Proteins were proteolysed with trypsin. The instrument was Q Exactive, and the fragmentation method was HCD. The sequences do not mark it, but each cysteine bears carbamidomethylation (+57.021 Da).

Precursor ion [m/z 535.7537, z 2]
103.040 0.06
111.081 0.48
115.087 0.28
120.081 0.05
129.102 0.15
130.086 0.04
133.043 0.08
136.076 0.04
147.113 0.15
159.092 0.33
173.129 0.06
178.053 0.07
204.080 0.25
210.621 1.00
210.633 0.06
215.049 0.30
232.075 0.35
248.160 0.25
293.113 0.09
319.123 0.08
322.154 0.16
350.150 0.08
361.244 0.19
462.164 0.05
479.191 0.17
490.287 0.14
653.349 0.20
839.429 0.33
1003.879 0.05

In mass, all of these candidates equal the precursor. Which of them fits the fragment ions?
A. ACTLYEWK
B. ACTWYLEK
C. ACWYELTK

Choose C, ACWYELTK.

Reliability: 0.99
Fragment annotation:
  129.10 y1-H2O
  130.09 y1-NH3
  133.04 imm. C(cam)
  136.08 imm. Y
  147.11 y1
  159.09 imm. W
  204.08 a2
  232.08 b2
  248.16 y2
  293.11 int YE
  322.15 int WY-CO
  350.15 int WY
  361.24 y3
  479.19 int WYE
  490.29 y4
  653.35 y5
  839.43 y6